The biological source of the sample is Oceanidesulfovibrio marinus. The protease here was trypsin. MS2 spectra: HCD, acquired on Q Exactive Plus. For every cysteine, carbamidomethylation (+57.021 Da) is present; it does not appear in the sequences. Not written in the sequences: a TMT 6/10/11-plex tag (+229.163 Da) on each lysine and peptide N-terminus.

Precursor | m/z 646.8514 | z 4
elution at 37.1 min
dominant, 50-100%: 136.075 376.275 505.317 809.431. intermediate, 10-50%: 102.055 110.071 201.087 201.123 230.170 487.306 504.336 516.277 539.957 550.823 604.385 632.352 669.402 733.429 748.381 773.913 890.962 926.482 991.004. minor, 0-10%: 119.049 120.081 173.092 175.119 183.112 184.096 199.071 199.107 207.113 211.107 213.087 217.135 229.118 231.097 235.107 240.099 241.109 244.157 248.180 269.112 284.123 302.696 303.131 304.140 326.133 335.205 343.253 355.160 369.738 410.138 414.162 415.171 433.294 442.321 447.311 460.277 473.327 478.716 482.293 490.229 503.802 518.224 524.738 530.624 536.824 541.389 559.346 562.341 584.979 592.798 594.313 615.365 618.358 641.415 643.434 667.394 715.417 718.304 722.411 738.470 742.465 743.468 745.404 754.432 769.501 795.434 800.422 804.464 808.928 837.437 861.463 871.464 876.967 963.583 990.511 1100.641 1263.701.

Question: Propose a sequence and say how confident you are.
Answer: LVVLDGHHYPEGAYAEVEK 99%

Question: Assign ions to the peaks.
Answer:
- Imm-E, 102.055
- Imm-H, 110.071
- Imm-Y, 136.075
- int AE-CO, 173.092
- int AE, 201.087
- int LD-CO, 201.123
- int AY-CO, 207.113
- int LD, 229.118
- tag ion, 230.170
- int AY, 235.107
- y2-H2O++, 244.157
- int PEG, 284.123
- y3++, 302.696
- b1+, 343.253
- int PEGA, 355.160
- y1+, 376.275
- b2+, 442.321
- b7++, 482.293
- y2-H2O+, 487.306
- y2+, 505.317
- b12+++, 516.277
- int PEGAY, 518.224
- b13+++, 539.957
- b3+, 541.389
- b8++, 550.823
- b14+++, 594.313
- y3+, 604.385
- b9++, 632.352
- y4-H2O+, 715.417
- y4+, 733.429
- b11++, 745.404
- b5+, 769.501
- b12++, 773.913
- b13-H2O++, 800.422
- y5+, 804.464
- b13++, 809.431
- b14++, 890.962
- b15++, 926.482
- b7+, 963.583
- b16++, 991.004
- b8+, 1100.641
- b9+, 1263.701

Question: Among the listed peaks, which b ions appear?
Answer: b1, b2, b3, b5, b7, b8, b9, b11, b12, b13, b14, b15 and b16.

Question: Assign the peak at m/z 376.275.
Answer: It is y1+ at m/z 376.275: the last residue (K), charge 1+.

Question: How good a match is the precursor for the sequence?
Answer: Against the calculated m/z of 646.8507, the error is +1.0 ppm.